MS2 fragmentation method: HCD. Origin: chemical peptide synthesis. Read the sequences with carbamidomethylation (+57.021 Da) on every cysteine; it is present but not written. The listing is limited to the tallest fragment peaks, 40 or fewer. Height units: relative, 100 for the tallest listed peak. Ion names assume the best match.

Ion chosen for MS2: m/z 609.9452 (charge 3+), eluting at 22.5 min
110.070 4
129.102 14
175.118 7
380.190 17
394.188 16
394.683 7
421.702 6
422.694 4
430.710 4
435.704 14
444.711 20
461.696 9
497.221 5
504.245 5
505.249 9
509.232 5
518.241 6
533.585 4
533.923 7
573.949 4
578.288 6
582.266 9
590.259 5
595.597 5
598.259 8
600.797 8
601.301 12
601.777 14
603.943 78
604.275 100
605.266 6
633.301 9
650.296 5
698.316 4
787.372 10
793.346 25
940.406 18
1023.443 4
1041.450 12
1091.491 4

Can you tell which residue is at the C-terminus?
Arginine (R).

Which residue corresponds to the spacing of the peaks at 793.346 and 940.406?
The gap equals 147.060 and corresponds to phenylalanine (F), which has a residue mass of 147.068.

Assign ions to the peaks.
y1 +R = 175.12, y4 +ACV = 505.25, y5 +Q = 633.30, y6 +C = 793.35, y7 +F = 940.41, y8 +T = 1041.45, b5 = 650.30, b6 +H = 787.37, b6++ = 394.19, b7++ +T = 444.71, b8++ +F = 518.24, b9++ +C = 598.26, y8-H2O = 1023.44, b7-H2O++ = 435.70, b8-H2O++ = 509.23, prec-H2O+++ = 603.94, prec-NH3+++ = 604.28, imm H = 110.07

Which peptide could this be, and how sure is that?
RLYCGHTFCQACVR
Confidence in the match: high
Other possibilities: none

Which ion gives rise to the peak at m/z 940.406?
It is y7 at m/z 940.406: the last 7 residues (FCQACVR), charge 1+.

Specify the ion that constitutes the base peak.
The ion observed at m/z 604.275 is prec-NH3+++. It represents the whole peptide after loss of ammonia.

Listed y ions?
y1, y4, y5, y6, y7 and y8.

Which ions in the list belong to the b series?
b5, b6, b7, b8 and b9.